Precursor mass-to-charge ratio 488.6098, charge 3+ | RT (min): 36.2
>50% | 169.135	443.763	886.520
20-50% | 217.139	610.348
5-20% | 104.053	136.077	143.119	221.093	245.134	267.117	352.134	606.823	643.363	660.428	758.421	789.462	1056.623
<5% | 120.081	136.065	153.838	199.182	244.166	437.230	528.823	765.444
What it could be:
  LMYGIPEFRLPK (0.99)
Modified residues: none | Chemical formula: C70H110N16O16S | Calculated monoisotopic mass: 1462.8006 Da | Share of listed intensity explained: 78% | Bonds covered: 6 of 11 | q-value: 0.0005 | Peptide ends: one end was not made by the enzyme | Residues whose order the peaks leave open: L1-M2, G4-I5, F8-L10, P11-K12
Peak annotations:
- 886.52: y7
- 443.76: y7²⁺
- 217.14: a2
- 610.35: y10²⁺
- 352.13: internal-MYG
- 136.08: imm Y
- 660.43: y5
- 221.09: internal-YG
- 1056.62: y9
- 245.13: b2
- 104.05: imm M
- 789.46: y6
- 643.36: internal-PEFRL
- 244.17: y2
- 120.08: imm F
- 528.82: y9²⁺

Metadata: The analysed material came from Desulfofundulus sp. TPOSR. The sample: strain: TPOSR (DSM 110707); genome: GCF_011393055.1; material: cells; treatment: lactate (20 mM) as electron donor; time: mid-exponential phase. Protease used: trypsin. Fragmentation was carried out by HCD, with Orbitrap Exploris 480 as the instrument.